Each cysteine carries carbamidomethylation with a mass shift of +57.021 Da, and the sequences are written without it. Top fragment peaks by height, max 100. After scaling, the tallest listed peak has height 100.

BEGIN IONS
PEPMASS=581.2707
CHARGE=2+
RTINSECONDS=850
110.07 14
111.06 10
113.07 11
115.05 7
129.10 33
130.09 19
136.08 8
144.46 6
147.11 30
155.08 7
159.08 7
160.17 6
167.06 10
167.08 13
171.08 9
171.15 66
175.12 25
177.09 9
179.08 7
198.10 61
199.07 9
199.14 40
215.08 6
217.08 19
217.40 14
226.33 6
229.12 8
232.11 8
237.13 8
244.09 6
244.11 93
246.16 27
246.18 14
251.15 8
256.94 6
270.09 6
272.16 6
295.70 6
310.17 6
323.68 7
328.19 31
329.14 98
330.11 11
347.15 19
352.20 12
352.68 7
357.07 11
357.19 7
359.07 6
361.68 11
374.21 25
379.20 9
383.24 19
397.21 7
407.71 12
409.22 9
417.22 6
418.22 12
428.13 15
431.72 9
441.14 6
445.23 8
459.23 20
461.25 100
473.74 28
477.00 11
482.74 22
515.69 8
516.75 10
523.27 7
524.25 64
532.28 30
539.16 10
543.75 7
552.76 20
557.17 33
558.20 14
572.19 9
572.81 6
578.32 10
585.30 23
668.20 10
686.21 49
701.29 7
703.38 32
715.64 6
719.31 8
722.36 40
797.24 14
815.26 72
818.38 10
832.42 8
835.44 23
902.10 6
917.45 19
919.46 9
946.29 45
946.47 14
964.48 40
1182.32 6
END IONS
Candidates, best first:
#1 [Gln->pyro-Glu]-QMSEK[GG]SQAR [confident, 99%]
PTMs: cyclisation to pyroglutamate on the N-terminus and a diglycine remnant of ubiquitin on K5; Calculated mass: 1160.5244 Da; Explained intensity: 16%; Cleavages seen: 7 of 8; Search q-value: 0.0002; Organism: Phaffia rhodozyma; Residues whose order the peaks leave open: Q1-M2
Explained peaks:
175.12  y1
215.08  a2
246.16  y2
330.11  b3
352.20  y5^2
357.19  y3-NH3
374.21  y3
407.71  y6-H2O^2
441.14  b4-H2O
461.25  y4
516.75  y8-H2O^2
701.29  b5
703.38  y5
832.42  y6
919.46  y7

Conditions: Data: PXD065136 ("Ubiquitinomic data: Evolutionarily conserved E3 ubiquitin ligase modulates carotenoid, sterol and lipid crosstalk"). This sample is of Phaffia rhodozyma origin. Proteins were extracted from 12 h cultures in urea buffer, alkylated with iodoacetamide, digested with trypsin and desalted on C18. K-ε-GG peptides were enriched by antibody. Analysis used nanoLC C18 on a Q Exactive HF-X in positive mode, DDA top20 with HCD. The sample: strain: CBS 6938; genotype: wild type; material: cells; time: 12 h culture; extract: K-ε-GG ubiquitin remnant peptide enrichment. Proteolysis: trypsin. Which instrument and fragmentation? Q Exactive HF-X and HCD.